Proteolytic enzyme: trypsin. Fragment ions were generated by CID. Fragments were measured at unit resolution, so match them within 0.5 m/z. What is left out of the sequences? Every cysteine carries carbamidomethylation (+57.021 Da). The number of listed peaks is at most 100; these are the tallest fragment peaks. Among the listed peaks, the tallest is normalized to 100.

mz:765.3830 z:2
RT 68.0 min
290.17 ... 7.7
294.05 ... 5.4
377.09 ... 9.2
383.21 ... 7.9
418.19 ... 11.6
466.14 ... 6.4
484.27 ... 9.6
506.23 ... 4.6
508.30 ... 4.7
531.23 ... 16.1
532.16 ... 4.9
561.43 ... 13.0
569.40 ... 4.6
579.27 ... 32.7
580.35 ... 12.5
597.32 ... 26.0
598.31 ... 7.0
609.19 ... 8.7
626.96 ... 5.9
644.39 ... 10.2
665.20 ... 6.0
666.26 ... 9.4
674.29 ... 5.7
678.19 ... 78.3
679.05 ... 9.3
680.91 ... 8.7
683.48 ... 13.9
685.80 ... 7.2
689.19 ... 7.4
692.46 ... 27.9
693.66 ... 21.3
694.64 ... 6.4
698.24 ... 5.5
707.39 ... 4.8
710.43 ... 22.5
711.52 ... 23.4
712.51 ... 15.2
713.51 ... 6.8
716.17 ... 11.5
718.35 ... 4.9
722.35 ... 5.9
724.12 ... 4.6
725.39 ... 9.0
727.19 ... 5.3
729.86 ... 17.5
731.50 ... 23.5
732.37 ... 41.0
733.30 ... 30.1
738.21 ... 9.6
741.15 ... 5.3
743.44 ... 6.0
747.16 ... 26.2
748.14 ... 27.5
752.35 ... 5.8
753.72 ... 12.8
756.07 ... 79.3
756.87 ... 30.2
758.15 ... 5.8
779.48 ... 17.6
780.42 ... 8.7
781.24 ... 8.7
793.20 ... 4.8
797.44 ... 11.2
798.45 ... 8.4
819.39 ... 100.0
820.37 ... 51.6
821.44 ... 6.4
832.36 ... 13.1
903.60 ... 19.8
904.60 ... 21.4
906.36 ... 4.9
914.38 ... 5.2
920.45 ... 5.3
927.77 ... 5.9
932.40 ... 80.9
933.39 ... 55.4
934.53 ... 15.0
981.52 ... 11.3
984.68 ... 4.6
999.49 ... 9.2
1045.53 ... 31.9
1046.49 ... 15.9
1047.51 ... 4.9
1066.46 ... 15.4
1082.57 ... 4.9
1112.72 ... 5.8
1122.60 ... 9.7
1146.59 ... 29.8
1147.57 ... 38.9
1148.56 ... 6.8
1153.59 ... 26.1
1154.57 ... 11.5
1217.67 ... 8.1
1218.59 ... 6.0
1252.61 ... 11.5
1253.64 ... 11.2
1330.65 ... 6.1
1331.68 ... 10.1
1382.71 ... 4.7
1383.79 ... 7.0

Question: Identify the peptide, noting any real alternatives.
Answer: NYVSYATSLLQDR
Estimated probability: 99%

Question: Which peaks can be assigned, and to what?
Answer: [(290.17, "y2"), (377.09, "b3"), (418.19, "y3"), (531.23, "y4"), (532.16, "y4 isotope"), (626.96, "y11²⁺"), (644.39, "y5"), (698.24, "b6"), (731.50, "y6"), (756.07, "precursor-H2O²⁺"), (832.36, "y7"), (903.60, "y8"), (981.52, "b9-H2O"), (999.49, "b9"), (1066.46, "y9"), (1112.72, "b10"), (1153.59, "y10"), (1154.57, "y10 isotope"), (1252.61, "y11"), (1253.64, "y11 isotope")]

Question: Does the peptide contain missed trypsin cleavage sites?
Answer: There are none.

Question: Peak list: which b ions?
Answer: b3, b6, b9 and b10.

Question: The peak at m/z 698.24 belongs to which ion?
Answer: Identity of m/z 698.24: b6 - the first 6 residues (NYVSYA), charge 1+.

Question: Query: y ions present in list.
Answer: y2, y3, y4, y5, y6, y7, y8, y9, y10 and y11.